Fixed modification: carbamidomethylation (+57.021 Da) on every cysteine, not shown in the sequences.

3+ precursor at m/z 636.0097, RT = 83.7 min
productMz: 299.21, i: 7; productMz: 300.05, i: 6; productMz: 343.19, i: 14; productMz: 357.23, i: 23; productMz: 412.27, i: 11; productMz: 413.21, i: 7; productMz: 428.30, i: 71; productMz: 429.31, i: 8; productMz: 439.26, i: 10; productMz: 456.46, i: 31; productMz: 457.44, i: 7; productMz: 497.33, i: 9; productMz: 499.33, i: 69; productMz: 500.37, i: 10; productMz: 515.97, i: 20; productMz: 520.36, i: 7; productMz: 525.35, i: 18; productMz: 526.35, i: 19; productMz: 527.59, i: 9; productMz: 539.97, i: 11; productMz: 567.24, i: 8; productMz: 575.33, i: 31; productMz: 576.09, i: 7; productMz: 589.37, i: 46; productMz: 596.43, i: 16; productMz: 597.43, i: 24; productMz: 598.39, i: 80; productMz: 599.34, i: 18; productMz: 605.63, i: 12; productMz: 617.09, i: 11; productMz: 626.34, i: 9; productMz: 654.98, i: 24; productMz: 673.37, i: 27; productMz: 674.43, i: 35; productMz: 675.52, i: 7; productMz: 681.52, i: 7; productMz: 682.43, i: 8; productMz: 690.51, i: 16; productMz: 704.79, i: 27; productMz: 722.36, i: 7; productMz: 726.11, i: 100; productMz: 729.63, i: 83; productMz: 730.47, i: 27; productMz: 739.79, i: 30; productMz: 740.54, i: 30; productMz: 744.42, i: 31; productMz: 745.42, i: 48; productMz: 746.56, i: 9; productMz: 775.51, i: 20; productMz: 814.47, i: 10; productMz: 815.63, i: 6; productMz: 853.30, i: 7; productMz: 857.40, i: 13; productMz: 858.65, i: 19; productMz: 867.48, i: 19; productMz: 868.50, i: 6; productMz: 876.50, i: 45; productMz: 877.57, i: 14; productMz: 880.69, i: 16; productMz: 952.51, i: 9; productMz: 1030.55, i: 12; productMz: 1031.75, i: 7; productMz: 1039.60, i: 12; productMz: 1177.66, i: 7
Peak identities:
* 428.30 = y4+
* 499.33 = y5+
* 598.39 = y6+
* 729.63 = y7+
* 876.50 = y8+
* 1039.60 = y9+
* 520.36 = y9++
* 726.11 = y13++
* 682.43 = b6+
* 867.48 = b8+
* 1030.55 = b9+
* 515.97 = b9++
* 1177.66 = b10+
* 589.37 = b10++
* 654.98 = b11++
* 704.79 = b12++
* 739.79 = b13++
* 880.69 = b16++
* 722.36 = b7-NH3+
* 525.35 = a5+
* 357.23 = y3+ or b3+
* 775.51 = b14++ or y14++
* 429.31 = y4+ isotope
* 500.37 = y5+ isotope
* 599.34 = y6+ isotope
* 730.47 = y7+ isotope
* 868.50 = b8+ isotope
* 877.57 = y8+ isotope
* 1031.75 = b9+ isotope
Possible sequences:
#1 LKDVPEGQYFMVAAPLK (secure, 99%)
Modified residues: none; Formula: C89H140N20O24S; Calculated mass: 1905.0070 Da; Error: +0.1 ppm; Explained intensity: 61%; Bond coverage: 9 of 16; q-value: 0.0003; Protein's organism: Thermaerobacillus caldiproteolyticus; Precursor neutral mass: 1905.007 Da; Residues the ladder does not order: L1-V4, P5-E6, G7-Q8, A14-L16

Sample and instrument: The biological material was derived from Thermaerobacillus caldiproteolyticus. Sample conditions: strain: 1A02591; material: culture supernatant (secretome); medium: casein medium (0.3% casein, 0.2% yeast extract, artificial seawater, pH 7.5); time: 12 h growth at 55°C; extract: TCA/acetone precipitated proteins, trypsin digest; genome: JAEILW000000000. Protease used: trypsin. Run on LTQ Orbitrap Elite, fragmented with CID. Fragment masses are of low resolution, good to about 0.5 m/z.